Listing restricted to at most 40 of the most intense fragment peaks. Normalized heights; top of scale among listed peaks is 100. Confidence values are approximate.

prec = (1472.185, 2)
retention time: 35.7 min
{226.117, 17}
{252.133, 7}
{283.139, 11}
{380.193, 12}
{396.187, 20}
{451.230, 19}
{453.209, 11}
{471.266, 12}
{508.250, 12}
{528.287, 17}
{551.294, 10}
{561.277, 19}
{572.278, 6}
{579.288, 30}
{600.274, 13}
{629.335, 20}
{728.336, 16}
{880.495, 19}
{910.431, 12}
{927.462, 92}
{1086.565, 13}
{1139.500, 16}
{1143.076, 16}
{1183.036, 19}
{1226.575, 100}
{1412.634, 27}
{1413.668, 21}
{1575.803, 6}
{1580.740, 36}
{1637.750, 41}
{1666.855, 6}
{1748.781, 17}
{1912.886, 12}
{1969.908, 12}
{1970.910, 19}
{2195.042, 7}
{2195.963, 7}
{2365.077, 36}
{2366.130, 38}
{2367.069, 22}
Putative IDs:
* GPPGAAGAP(+15.99)GPQGFQGPAGEP(+15.99)GEP(+15.99)GQTGPAGAR (0.70)
Observed mass: 2942.355 Da
Fragment matches:
{226.117, 17} [PQ internal]
{252.133, 7} [b3]
{283.139, 11} [GPQ internal]
{380.193, 12} [b5]
{396.187, 20} [P(+15.99)GPQ internal]
{451.230, 19} [b6]
{453.209, 11} [P(+15.99)GPQG internal]
{471.266, 12} [y5]
{508.250, 12} [b7]
{528.287, 17} [y6]
{551.294, 10} [a8]
{561.277, 19} [b8-H2O]
{572.278, 6} [?]
{579.288, 30} [b8]
{600.274, 13} [P(+15.99)GPQGF internal]
{629.335, 20} [y7]
{728.336, 16} [?]
{880.495, 19} [?]
{910.431, 12} [y10-NH3]
{927.462, 92} [y10]
{1086.565, 13} [?]
{1139.500, 16} [?]
{1143.076, 16} [?]
{1183.036, 19} [y25 2+]
{1226.575, 100} [y13]
{1412.634, 27} [y15]
{1413.668, 21} [?]
{1575.803, 6} [?]
{1580.740, 36} [y17]
{1637.750, 41} [y18]
{1666.855, 6} [?]
{1748.781, 17} [y19-NH3]
{1912.886, 12} [y20]
{1969.908, 12} [y21]
{1970.910, 19} [y21 isotope]
{2195.042, 7} [y23]
{2195.963, 7} [?]
{2365.077, 36} [y25]
{2366.130, 38} [?]
{2367.069, 22} [?]

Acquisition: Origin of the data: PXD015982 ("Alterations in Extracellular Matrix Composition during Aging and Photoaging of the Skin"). The sample was sourced from Homo sapiens. Conditions of this sample: material: skin, hip; extract: insoluble ECM fraction (CNBr digest). Peptides were generated by digestion with trypsin. Data were collected on LTQ Orbitrap Velos.